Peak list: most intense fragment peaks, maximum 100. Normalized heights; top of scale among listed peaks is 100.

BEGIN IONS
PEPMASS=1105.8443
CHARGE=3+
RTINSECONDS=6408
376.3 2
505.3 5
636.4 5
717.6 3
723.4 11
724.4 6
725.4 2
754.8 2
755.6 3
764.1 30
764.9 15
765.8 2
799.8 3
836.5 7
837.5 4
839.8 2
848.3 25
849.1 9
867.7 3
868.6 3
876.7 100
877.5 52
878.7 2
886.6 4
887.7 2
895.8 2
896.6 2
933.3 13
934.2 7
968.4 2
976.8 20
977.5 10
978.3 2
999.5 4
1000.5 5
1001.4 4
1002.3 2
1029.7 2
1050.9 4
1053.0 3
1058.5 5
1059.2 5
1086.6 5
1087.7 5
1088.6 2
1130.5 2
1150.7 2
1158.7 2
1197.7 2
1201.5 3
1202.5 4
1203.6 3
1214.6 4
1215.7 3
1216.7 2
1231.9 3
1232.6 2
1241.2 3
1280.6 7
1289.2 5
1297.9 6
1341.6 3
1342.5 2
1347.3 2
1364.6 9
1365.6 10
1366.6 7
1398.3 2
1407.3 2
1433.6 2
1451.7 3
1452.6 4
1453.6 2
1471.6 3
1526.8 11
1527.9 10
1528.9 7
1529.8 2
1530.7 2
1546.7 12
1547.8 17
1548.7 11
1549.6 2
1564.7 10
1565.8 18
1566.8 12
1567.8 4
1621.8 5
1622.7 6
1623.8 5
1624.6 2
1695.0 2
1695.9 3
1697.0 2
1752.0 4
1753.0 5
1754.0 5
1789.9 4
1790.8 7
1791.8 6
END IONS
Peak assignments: 376.3 = y(1)+, 505.3 = y(2)+, 636.4 = y(3)+, 723.4 = y(4)+, 836.5 = y(5)+, 1086.6 = y(7)+, 1214.6 = y(8)+, 1526.8 = y(11)+, 764.1 = y(11)++, 848.3 = y(13)++, 1752.0 = y(14)+, 876.7 = y(14)++, 933.3 = y(15)++, 976.8 = y(16)++, 1201.5 = b(11)+, 1364.6 = b(12)+, 1451.7 = b(13)+, 1564.7 = b(14)+, 1621.8 = b(15)+, 1789.9 = b(17)+, 1433.6 = b(13)-H2O+, 1546.7 = b(14)-H2O+, 1365.6 = y(23)-NH3++ or y(23)-H2O++, 724.4 = y(4)+ 13C, 837.5 = y(5)+ 13C, 1527.9 = y(11)+ 13C
Best match: NSMHVDMADEAYSIGPAPSQQSYLSMEK(+229.16)
Chance of being right: 99%
Modifications: a TMT 6/10/11-plex tag on K28; Chemical formula: C138[13C]4H220N35[15N]O49S3; Theoretical neutral mass: 3314.5097 Da; Share of listed intensity explained: 47%; Bond coverage: 13 of 27; Protein: Methylcrotonoyl-CoA carboxylase subunit alpha, mitochondrial (MCCC1, Q96RQ3); Species: Homo sapiens; Neutral mass: 3314.511 Da; Residues the ladder does not order: N1-A11, P16-A17, P18-Q20, S22-Y23

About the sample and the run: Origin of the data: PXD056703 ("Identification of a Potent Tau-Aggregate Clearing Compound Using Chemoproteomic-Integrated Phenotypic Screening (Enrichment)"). Species sampled: Homo sapiens. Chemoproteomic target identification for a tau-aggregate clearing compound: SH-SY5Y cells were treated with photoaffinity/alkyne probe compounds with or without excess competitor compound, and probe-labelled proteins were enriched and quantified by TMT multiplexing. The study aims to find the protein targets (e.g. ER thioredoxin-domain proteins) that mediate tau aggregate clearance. Sample conditions: strain: SH-SY5Y; material: cell lysate; extract: streptavidin enrichment of probe-labelled proteins. The protease used was trypsin. Spectra were recorded on Orbitrap Fusion Lumos using CID fragmentation. MS2 resolution: low (0.5 m/z tolerance).